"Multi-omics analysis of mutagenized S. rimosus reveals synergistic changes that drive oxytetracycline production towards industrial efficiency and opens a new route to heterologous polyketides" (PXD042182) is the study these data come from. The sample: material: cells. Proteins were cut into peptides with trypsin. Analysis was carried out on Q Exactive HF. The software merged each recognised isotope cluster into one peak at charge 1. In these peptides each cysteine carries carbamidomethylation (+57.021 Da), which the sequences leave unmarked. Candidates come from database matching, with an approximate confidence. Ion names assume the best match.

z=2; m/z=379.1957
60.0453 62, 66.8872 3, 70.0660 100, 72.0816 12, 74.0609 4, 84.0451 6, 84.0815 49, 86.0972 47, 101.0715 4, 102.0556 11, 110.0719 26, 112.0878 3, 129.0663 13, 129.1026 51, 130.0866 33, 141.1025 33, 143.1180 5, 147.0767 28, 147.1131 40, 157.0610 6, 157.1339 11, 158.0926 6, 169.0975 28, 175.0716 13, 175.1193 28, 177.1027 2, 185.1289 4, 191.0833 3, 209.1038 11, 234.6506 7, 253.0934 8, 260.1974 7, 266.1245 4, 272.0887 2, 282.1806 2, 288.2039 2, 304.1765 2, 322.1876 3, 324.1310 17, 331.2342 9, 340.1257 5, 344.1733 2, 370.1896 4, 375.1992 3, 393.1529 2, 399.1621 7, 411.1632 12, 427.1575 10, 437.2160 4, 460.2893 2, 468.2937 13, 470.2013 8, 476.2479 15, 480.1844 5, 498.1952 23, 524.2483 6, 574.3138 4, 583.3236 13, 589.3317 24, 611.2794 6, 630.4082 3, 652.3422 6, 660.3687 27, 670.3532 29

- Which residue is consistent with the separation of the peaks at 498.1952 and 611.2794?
  The observed gap, 113.0842, agrees with the residue mass of leucine or isoleucine (L/I), 113.0841.

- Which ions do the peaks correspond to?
  147.1131 y1, 260.1974 y2, 331.2342 y3, 468.2937 y4, 234.6506 y4++, 583.3236 y5, 670.3532 y6, 175.0716 b2, 427.1575 b4, 498.1952 b5, 611.2794 b6, 129.1026 y1-H2O, 130.0866 y1-NH3, 652.3422 y6-H2O, 157.0610 b2-H2O, 272.0887 b3-H2O, 480.1844 b5-H2O, 60.0453 a1, 147.0767 a2, 399.1621 a4, 470.2013 a5, 370.1896 parent-H2O++, 157.1339 AL-CO internal, 185.1289 AL internal, 209.1038 HA internal, 253.0934 DH internal, 322.1876 HAL internal, 324.1310 DHA internal, 340.1257 SDH internal, 411.1632 SDHA internal, 437.2160 DHAL internal, 84.0815 immonium K-NH3, 86.0972 immonium L/I, 110.0719 immonium H

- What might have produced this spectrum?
  * SSDHALK 0.99

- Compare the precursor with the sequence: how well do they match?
  +0.3 ppm, based on a calculated m/z of 379.1956.

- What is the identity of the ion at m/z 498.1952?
  m/z 498.1952 corresponds to b5, i.e. the first 5 residues (SSDHA), charge 1+.

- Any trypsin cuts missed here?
  It has none.